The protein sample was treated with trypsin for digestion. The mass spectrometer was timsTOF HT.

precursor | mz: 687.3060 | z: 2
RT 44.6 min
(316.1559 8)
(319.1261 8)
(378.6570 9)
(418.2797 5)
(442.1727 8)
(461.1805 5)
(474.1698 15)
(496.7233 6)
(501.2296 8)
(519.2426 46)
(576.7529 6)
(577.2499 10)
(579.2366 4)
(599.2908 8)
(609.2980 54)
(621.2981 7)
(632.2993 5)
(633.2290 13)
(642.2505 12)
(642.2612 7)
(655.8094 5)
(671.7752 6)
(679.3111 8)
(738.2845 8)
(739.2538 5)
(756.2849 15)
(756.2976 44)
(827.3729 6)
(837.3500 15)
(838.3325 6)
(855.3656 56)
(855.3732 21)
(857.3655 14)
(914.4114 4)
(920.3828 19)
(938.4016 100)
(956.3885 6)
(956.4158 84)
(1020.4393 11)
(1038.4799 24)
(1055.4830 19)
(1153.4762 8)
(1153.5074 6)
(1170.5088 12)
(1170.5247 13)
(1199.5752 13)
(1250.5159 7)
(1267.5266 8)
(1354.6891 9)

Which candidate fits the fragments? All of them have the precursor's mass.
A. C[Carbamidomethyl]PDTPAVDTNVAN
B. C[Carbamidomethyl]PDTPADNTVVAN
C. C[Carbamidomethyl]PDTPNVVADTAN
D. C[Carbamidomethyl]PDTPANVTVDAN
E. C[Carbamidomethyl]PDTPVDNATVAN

Candidate D, C[Carbamidomethyl]PDTPANVTVDAN. Compare the matched b and y ions: 3 for A, 3 for B, 2 for C, 9 for D and 2 for E.

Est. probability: 99%
Annotation: {"y3 +DAN": 319.1261, "y5 +TV": 519.2426, "b4": 474.1698, "b6 +PA": 642.2505, "b7 +N": 756.2976, "b8 +V": 855.3656, "b9 +T": 956.4158, "b10 +V": 1055.4830, "b11 +D": 1170.5088, "y5-H2O": 501.2296, "b7-H2O": 738.2845, "b8-H2O": 837.3500, "b8-NH3": 838.3325, "b9-H2O": 938.4016, "b11-NH3": 1153.4762, "a8": 827.3729}